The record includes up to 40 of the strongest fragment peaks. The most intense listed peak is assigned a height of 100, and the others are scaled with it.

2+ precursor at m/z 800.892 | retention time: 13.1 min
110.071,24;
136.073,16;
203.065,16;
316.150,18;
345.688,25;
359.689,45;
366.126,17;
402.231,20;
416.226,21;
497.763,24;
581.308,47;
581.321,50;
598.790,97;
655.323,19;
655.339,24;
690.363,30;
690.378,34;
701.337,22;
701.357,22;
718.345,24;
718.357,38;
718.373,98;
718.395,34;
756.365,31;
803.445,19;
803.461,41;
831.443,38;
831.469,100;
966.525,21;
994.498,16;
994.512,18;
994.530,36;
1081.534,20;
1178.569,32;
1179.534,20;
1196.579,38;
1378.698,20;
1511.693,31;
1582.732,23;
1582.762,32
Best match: NPRVNHLYSDLSDA, probability 99%
Explained intensity: 63%
Cleavages seen: 8 of 13
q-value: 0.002
Protein match: Plastin-2 (LCP1, P13796)
Protein positions: 410-423
Residues whose order the peaks leave open: N1-N5, S12-D13
Ion assignments: b_7 (831.469), b_6 (718.373), b_10(2+) (598.790), b_5 (581.321), a_7 (803.461), b_10 (1196.579), b_8 (994.530), a_6 (690.378), b_10-H2O (1178.569), b_13(2+) (756.365), b_8(2+) (497.763), immonium H (110.071), b_11(2+) (655.339), b_6-NH3 (701.357), b_7(2+) (416.226), a_8 (966.525), b_9 (1081.534), b_12-H2O (1378.698), b_10-NH3 (1179.534), int. SDL (316.150), int. YSD (366.126), int. SD (203.065), immonium Y (136.073)

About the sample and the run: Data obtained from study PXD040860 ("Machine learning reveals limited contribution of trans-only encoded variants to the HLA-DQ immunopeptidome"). The sample analysed here came from Homo sapiens. Experimental condition: run type: fraction series; strain: IHW09084; material: HLA-homozygous B lymphoblastoid cells; medium: RPMI with 15% fetal bovine serum and sodium pyruvate; extract: HLA-DQ-bound peptides (SPVL3 antibody affinity eluate); fraction: RP-HPLC fraction 19. Data were acquired on peptides that had not been treated with a protease. The peptides were measured on TripleTOF 5600.